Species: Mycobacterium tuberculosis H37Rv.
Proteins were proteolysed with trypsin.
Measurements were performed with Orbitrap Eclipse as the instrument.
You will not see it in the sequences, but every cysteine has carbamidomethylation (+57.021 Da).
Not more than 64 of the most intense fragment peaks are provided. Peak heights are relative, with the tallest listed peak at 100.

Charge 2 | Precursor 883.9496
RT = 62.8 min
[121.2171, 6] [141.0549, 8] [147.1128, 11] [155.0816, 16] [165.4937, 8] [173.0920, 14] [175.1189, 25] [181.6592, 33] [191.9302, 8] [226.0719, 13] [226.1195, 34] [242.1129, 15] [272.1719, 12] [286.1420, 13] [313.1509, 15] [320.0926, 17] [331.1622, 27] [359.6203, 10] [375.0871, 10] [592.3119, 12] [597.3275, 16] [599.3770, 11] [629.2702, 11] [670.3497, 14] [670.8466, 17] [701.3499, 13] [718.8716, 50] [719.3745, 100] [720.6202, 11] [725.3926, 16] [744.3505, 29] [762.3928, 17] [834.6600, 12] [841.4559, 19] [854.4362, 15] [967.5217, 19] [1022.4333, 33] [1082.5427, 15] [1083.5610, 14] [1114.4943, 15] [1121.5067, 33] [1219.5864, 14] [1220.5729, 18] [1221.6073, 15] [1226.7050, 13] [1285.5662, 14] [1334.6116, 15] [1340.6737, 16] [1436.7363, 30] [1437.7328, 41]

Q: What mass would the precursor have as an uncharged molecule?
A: 1765.885 Da, the result of (m/z minus 1.00728) times 2.

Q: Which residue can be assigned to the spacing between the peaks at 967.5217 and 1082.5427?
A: Subtraction gives 115.0210, which matches the residue mass of aspartate (D) (115.0269).

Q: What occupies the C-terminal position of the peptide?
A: Lysine [K].

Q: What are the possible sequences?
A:
#1 ATASPGSLDLEQHELAK - 99%

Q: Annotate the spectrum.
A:
147.1128,y1
155.0816,b2-H2O
173.0920,b2
226.1195,b3-H2O
242.1129,internal SPG
313.1509,b4-H2O
331.1622,b4
670.3497,y12(2+)
670.8466,y12(2+) 13C
718.8716,y13(2+)
725.3926,y6
762.3928,y14(2+)
854.4362,y7
967.5217,y8
1082.5427,y9
1436.7363,y13
1437.7328,y13 13C

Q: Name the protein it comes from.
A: Probable enoyl-CoA hydratase EchA14 (echA14, P9WNN5), residues 214 to 230.

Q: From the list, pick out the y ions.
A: y1, y6, y7, y8, y9, y12, y13 and y14.